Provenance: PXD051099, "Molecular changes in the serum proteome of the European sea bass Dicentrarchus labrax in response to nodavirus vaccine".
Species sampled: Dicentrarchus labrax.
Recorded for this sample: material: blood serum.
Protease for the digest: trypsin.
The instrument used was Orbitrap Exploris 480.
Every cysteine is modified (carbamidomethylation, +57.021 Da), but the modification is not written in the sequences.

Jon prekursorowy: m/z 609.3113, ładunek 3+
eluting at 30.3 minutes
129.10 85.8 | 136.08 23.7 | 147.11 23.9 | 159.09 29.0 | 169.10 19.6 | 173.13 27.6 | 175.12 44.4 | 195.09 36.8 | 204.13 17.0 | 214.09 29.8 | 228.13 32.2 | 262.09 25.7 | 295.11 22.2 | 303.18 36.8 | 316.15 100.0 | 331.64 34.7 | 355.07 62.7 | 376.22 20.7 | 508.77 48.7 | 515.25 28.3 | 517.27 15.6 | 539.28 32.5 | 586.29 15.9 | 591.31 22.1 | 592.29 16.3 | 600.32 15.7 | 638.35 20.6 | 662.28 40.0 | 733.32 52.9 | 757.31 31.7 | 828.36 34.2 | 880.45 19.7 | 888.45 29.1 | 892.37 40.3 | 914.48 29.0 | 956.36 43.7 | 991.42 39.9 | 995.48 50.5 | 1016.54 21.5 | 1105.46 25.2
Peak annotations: 175.12 y1 +R, 195.09 b2 +GH, 136.08 immonium Y
Matches:
1. GHYTVGKEHIDSVLDR 60%
2. something else 40%
Neutral mass: 1824.912 Da
Probable co-eluting peptide: KEADAM(+15.99)AVDGGQVYTAGK [z=3] - 147.11 y1, 204.13 y2, 376.22 y4, 515.25 b5, 539.28 y5, 638.35 y6, 662.28 b6, 733.32 b7, 880.45 y9, 995.48 y10